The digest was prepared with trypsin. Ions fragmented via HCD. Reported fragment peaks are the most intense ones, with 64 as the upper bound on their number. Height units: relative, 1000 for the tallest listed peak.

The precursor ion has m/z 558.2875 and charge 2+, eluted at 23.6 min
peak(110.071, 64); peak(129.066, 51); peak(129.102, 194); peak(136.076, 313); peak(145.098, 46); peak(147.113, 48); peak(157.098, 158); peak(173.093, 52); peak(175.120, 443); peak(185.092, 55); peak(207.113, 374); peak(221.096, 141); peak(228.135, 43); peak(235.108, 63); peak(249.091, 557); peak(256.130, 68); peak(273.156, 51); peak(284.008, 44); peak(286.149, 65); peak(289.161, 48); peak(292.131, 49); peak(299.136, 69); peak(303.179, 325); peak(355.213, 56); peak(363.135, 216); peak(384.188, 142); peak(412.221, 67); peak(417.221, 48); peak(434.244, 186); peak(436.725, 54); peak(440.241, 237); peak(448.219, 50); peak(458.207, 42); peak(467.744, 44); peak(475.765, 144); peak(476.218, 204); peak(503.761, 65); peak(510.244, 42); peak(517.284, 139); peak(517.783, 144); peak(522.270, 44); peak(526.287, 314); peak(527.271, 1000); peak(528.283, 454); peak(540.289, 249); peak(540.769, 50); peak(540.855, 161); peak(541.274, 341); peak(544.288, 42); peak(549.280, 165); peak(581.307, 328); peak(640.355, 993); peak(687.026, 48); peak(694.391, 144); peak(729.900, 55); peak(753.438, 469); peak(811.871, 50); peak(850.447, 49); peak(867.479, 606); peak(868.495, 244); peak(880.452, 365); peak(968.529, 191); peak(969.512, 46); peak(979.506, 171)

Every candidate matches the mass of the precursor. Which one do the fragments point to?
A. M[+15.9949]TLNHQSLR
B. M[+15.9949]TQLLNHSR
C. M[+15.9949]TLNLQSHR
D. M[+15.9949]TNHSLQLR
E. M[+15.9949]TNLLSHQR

The answer is E, M[+15.9949]TNLLSHQR. Series b and y, matched ions: 7 for A, 5 for B, 8 for C, 7 for D and 12 for E.

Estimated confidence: 99%
Peak identities: 175.120 (y1) | 303.179 (y2) | 440.241 (y3) | 527.271 (y4) | 640.355 (y5) | 753.438 (y6) | 867.479 (y7) | 434.244 (y7^2) | 968.529 (y8) | 249.091 (b2) | 363.135 (b3) | 476.218 (b4) | 286.149 (y2-NH3) | 510.244 (y4-NH3) | 475.765 (y8-H2O^2) | 185.092 (b2-CH4SO) | 299.136 (b3-CH4SO) | 412.221 (b4-CH4SO) | 458.207 (b4-H2O) | 221.096 (a2) | 526.287 (precursor-CH4SO^2) | 549.280 (precursor-H2O^2) | 228.135 (int NL) | 110.071 (immonium H)